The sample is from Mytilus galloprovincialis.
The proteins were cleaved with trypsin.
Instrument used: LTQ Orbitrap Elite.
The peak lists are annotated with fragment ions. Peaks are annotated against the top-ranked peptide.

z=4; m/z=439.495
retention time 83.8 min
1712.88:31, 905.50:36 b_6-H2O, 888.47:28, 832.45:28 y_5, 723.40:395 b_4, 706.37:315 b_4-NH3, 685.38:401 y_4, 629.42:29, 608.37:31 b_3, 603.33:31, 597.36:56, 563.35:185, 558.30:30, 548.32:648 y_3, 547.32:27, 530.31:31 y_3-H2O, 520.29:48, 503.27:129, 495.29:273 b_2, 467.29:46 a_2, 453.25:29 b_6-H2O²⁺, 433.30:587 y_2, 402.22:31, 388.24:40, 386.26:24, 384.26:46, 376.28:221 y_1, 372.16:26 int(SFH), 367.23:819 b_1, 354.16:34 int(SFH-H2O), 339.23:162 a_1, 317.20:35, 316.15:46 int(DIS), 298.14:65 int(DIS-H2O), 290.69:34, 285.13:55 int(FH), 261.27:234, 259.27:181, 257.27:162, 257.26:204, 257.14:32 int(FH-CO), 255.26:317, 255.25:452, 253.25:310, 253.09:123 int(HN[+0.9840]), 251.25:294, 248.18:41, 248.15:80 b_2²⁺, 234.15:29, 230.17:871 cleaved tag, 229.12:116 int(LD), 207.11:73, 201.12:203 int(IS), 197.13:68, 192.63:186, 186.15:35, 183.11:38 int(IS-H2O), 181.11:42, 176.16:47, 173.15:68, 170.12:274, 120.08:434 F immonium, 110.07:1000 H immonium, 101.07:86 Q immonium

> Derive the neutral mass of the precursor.
The value is 1753.951 Da, the product of (m/z − 1.00728) and 4.

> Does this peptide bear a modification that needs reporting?
Yes. Reportable: a TMT 6/10/11-plex tag on the N-terminus, deamidation on N9 and a TMT 6/10/11-plex tag on K11.

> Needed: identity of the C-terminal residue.
K = lysine.

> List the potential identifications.
1. [+229.1629]-HQLDISFHN[+0.9840]GK[+229.1629], near certain

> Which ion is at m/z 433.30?
The peak at m/z 433.30 belongs to y_2, i.e. the last 2 residues (GK), charge 1+.

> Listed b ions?
b1, b2, b3 and b4.